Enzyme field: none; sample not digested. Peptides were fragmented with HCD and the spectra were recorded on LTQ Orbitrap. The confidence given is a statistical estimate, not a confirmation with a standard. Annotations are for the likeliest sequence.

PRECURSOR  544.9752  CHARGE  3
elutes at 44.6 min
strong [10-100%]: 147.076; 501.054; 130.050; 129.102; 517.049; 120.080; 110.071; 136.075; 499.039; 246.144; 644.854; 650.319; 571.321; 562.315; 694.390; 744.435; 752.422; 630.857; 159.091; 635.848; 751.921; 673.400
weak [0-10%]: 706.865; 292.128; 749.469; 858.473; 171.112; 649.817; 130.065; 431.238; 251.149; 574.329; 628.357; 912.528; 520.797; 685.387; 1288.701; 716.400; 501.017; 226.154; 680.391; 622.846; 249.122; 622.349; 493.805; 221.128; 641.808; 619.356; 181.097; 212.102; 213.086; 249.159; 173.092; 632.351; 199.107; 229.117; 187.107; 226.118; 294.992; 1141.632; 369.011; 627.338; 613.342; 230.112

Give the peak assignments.
m/z 147.076: y1 +Q
m/z 246.144: y2 +V
m/z 129.102: b2^2 +KK
m/z 749.469: b6
m/z 912.528: b7 +Y
m/z 520.797: b8^2 +Q
m/z 1141.632: b9 +T
m/z 571.321: b9^2
m/z 1288.701: b10 +F
m/z 644.854: b10^2
m/z 694.390: b11^2 +V
m/z 130.050: y1-17
m/z 229.117: y2-17
m/z 619.356: b5-17
m/z 562.315: b9-18^2
m/z 635.848: b10-18^2
m/z 685.387: b11-18^2
m/z 212.102: int QT-18
m/z 221.128: int TF-28
m/z 230.112: int QT
m/z 249.122: int TF
m/z 251.149: int IH
m/z 292.128: int YQ
m/z 110.071: immonium H
m/z 120.080: immonium F
m/z 136.075: immonium Y

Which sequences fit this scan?
KKEIHLYQTFVVQ (secure)
Another precursor seems to contribute: ERAFKAWAVARLSQ/3 at m/z 544.97, with y5 574.329, b5 632.351, y6 673.400, y7 744.435